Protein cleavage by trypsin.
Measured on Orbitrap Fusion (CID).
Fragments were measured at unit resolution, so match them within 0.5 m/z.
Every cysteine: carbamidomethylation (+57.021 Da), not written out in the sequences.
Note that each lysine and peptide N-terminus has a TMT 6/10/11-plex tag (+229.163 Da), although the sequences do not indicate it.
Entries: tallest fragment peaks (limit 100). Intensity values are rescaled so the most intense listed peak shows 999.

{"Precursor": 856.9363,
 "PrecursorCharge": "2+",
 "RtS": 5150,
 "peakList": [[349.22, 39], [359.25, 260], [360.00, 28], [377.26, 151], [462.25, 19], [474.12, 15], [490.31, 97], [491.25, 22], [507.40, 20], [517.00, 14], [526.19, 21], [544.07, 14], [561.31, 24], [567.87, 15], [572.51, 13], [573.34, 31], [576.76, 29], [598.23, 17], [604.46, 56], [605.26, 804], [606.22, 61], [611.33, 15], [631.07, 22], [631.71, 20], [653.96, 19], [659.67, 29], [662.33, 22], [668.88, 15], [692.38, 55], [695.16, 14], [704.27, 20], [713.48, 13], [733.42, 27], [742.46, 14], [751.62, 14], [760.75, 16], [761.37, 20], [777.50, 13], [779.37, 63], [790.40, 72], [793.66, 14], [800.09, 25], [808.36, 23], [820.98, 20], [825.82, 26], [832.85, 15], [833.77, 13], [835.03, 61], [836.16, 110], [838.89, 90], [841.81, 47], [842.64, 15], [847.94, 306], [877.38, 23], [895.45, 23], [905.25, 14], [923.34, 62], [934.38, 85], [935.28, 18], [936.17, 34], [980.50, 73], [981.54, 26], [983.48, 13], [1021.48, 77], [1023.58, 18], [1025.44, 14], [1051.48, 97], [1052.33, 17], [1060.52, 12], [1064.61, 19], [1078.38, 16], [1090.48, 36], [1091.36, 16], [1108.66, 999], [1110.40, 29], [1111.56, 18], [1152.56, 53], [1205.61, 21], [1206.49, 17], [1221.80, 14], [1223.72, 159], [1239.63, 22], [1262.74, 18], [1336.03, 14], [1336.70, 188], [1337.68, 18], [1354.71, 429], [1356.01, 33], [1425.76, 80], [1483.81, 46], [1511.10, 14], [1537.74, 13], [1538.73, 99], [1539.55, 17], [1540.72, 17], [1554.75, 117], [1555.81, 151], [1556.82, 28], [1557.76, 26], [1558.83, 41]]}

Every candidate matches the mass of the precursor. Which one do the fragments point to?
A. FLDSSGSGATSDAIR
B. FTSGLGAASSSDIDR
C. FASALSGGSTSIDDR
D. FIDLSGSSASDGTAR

Select A (FLDSSGSGATSDAIR).

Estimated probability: 0.99
Interpreted peaks:
349.22 a1
359.25 y3
377.26 b1
490.31 b2
491.25 b2 isotope
561.31 y5
605.26 b3
606.22 b3 isotope
662.33 y6
692.38 b4
733.42 y7
761.37 b5-H2O
779.37 b5
790.40 y8
808.36 a6
836.16 b6
847.94 prec-H2O++
877.38 y9
895.45 a7
923.34 b7
934.38 y10
935.28 y10 isotope
980.50 b8
981.54 b8 isotope
1021.48 y11
1051.48 b9
1052.33 b9 isotope
1090.48 y12-H2O
1091.36 y12-H2O isotope
1108.66 y12
1152.56 b10
1205.61 y13-H2O
1223.72 y13
1239.63 b11
1336.70 y14
1337.68 y14 isotope
1354.71 b12
1425.76 b13
1538.73 b14
1539.55 b14 isotope